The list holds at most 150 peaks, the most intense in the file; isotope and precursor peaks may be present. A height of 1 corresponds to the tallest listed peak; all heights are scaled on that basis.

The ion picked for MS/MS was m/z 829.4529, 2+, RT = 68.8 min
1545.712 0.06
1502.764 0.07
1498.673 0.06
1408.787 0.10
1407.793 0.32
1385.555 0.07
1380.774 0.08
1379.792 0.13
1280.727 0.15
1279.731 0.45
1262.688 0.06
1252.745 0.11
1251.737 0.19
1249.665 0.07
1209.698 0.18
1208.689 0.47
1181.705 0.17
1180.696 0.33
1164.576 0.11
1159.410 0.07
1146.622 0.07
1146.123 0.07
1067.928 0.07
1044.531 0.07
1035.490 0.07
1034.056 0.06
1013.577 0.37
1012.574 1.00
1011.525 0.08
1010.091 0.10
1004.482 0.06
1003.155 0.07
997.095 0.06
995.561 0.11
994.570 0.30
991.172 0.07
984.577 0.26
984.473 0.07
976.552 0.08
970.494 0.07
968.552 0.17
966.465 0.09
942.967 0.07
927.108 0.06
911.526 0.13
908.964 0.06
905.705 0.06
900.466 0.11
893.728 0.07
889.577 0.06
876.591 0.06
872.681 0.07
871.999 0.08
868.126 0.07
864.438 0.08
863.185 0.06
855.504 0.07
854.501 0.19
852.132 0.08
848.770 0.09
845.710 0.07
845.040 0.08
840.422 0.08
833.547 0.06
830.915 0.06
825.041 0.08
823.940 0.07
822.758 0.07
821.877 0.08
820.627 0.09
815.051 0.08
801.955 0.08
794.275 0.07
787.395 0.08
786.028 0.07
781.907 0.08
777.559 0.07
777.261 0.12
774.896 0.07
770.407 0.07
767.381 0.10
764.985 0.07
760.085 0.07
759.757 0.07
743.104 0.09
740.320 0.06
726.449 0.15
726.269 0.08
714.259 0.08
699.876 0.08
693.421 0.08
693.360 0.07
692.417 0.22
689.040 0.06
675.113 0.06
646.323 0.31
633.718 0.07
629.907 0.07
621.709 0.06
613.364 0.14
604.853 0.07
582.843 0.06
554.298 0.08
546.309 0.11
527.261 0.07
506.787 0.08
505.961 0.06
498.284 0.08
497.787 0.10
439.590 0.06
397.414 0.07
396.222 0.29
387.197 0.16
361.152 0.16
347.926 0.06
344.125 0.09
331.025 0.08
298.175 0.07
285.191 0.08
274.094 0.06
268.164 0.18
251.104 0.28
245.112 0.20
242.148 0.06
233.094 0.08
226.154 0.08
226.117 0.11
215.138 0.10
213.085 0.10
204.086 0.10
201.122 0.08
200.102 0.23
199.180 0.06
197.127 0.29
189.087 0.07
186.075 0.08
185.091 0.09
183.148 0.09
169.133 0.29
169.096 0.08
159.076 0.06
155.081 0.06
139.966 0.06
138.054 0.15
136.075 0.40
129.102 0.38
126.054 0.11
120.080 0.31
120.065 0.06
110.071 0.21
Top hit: ETRILLQGTPVAQMT [confident]
PTMs: none
Theoretical neutral mass: 1656.8869 Da
Error: +2.6 ppm
Bond coverage: 10 of 14
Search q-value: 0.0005
Protein: Complement C3 (C3, P01024)
Organism: Homo sapiens
Fragment annotation: 120.065 = y1; 213.085 = b2-H2O; 233.094 = y2-H2O; 251.104 = y2; 268.164 = internal PVA; 298.175 = internal TPV; 361.152 = y3-H2O; 387.197 = b3; 396.222 = internal PVAQ; 497.787 = b9-H2O++; 498.284 = b9-H2O++ isotope; 506.787 = b9++; 527.261 = internal PVAQM; 546.309 = b10-H2O++; 604.853 = b11++; 613.364 = b5; 646.323 = y6; 726.449 = b6; 854.501 = b7; 855.504 = b7 isotope; 911.526 = b8; 984.577 = a9; 994.570 = b9-H2O; 995.561 = b9-NH3; 1012.574 = b9; 1013.577 = b9 isotope; 1180.696 = a11; 1181.705 = a11 isotope; 1208.689 = b11; 1209.698 = b11 isotope; 1251.737 = a12; 1252.745 = a12 isotope; 1262.688 = b12-NH3; 1279.731 = b12; 1280.727 = b12 isotope; 1379.792 = a13; 1407.793 = b13; 1408.787 = b13 isotope

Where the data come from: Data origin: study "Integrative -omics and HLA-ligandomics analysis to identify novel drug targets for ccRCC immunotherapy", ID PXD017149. Material from Homo sapiens was analysed. HLA class I (W6/32) and class II (Tü39, L243) peptide complexes immunoaffinity purified from tissue; peptides analysed by reversed-phase nanoLC-MS/MS on LTQ Orbitrap, five technical replicates per sample; Proteome Discoverer search, unspecific cleavage, 5% FDR. Recorded for this sample: material: tumor tissue; clinical group: clear cell renal cell carcinoma; extract: HLA class II peptides (Tü39 and L243 immunoprecipitation). Digestion protocol: none (no protease). Acquisition: HCD on LTQ Orbitrap.